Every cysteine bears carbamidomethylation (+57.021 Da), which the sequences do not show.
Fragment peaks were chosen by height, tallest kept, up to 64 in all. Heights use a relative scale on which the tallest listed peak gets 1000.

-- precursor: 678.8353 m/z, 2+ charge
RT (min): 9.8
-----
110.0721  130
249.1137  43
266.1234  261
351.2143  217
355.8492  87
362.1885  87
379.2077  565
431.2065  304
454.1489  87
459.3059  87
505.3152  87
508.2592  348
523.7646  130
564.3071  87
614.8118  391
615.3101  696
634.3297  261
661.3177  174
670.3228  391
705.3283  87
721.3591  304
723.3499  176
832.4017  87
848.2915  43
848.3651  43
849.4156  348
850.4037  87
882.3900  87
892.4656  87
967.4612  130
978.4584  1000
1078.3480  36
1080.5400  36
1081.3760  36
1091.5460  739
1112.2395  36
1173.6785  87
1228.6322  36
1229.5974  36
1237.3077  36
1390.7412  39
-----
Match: AGHIEQSPFTNR
Est. probability: 0.99
Runners-up: none
Modifications: none; Formula: C58H89N19O19; Mass error: -1.6 ppm; Share of listed intensity explained: 68%; Bond coverage: 7 of 11; Observed mass: 1355.656 Da; Order taken from the database: A1-G2, P8-F9, T10-R12
Annotated peaks: 634.33 -> y5, 721.36 -> y6, 849.42 -> y7, 978.46 -> y8, 1091.55 -> y9, 614.81 -> y10²⁺, 266.12 -> b3, 379.21 -> b4, 508.26 -> b5, 723.35 -> b7, 967.46 -> b9, 832.40 -> y7-NH3, 705.33 -> b7-H2O, 351.21 -> a4, 670.32 -> prec-NH3²⁺, 110.07 -> imm(H)

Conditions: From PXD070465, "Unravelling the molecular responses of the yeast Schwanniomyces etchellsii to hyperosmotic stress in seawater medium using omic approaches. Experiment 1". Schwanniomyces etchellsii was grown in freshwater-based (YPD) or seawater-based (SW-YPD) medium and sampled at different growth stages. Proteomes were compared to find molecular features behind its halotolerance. Recorded for this sample: organism: Schwanniomyces etchellsii; strain: CECT 11406; material: yeast cells. Cleavage enzyme: trypsin. Spectrometer: TripleTOF 6600+.